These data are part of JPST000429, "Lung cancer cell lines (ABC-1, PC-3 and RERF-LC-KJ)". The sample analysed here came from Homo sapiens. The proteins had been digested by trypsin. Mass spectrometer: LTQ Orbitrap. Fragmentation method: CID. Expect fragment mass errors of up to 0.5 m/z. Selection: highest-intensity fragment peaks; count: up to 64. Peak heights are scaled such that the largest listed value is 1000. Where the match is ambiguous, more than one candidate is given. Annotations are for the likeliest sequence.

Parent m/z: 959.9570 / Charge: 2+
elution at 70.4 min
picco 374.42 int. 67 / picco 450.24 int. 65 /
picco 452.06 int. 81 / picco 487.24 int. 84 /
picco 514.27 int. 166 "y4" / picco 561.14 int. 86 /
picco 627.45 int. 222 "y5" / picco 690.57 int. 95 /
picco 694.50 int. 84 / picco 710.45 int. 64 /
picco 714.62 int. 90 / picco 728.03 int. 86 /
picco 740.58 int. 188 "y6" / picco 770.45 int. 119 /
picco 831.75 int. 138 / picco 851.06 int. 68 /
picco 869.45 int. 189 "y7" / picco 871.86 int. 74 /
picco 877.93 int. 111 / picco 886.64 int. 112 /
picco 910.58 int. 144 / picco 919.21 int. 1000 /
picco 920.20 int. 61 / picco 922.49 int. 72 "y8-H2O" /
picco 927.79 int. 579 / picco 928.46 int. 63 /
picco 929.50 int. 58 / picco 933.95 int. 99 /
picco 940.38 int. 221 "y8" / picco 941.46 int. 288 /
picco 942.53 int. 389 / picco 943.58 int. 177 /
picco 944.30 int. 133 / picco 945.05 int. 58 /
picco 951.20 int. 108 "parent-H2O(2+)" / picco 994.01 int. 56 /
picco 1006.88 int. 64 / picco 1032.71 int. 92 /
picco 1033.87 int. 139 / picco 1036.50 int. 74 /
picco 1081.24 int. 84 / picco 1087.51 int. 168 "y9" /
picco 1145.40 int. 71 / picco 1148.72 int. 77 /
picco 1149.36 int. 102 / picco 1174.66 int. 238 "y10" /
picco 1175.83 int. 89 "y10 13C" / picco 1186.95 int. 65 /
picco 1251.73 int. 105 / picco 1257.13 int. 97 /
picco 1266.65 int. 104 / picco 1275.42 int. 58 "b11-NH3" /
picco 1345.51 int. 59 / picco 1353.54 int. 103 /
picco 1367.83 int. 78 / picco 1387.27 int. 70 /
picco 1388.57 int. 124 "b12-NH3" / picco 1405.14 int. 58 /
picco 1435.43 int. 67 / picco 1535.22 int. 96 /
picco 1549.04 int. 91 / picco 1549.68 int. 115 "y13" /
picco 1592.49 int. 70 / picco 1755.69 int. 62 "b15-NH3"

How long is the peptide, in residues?
Residues: 16.

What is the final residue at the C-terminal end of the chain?
It is lysine (K).

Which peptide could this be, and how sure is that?
QQLNNM[Oxidation]SFAEIIM[Oxidation]GYK
P(correct): 99%

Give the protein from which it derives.
Signal transducer and activator of transcription 3 (STAT3, P40763), residues 643 to 658.

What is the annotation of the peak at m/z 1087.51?
The annotation at m/z 1087.51 is y9, which stands for the last 9 residues (FAEIIMGYK), charge 1+.

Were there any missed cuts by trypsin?
No missed cleavages.

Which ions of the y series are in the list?
y4, y5, y6, y7, y8, y9, y10 and y13.